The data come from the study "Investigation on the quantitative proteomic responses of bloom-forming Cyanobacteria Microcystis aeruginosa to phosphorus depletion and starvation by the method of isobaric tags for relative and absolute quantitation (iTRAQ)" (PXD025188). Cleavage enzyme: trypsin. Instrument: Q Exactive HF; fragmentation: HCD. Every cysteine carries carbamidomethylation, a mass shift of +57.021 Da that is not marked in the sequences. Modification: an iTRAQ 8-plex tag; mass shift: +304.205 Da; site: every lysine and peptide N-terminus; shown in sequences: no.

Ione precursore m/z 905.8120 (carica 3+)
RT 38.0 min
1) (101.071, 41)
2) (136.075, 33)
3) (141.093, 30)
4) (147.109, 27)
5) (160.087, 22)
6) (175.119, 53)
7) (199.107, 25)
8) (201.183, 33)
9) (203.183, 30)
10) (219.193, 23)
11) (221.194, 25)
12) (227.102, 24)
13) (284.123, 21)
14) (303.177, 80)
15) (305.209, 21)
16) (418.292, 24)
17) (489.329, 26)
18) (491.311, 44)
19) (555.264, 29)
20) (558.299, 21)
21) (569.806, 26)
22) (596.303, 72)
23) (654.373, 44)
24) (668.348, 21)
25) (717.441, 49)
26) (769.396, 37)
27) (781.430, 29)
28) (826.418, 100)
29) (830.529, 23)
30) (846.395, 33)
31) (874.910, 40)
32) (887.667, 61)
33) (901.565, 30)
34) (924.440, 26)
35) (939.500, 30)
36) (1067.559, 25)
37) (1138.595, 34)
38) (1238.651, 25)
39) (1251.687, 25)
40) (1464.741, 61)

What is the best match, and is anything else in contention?
SVYN(+0.98)GLQALPEGAETVLIHDGAR 0.99

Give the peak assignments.
101.071 = Imm-Q | 136.075 = Imm-Y | 175.119 = y1 | 199.107 = internal-PE-CO | 227.102 = internal-PE | 284.123 = internal-PEG | 303.177 = y3 | 491.311 = b2 | 555.264 = y5 | 654.373 = b3 | 668.348 = y6 | 769.396 = b4 | 781.430 = y7 | 826.418 = b5 | 939.500 = b6 | 1067.559 = b7 | 1138.595 = b8 | 1238.651 = y12 | 1251.687 = b9 | 1464.741 = y14

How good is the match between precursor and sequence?
Calculation gives m/z 905.8133, hence an error of -1.5 ppm.

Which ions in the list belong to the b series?
b2, b3, b4, b5, b6, b7, b8 and b9.

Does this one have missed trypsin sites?
Zero.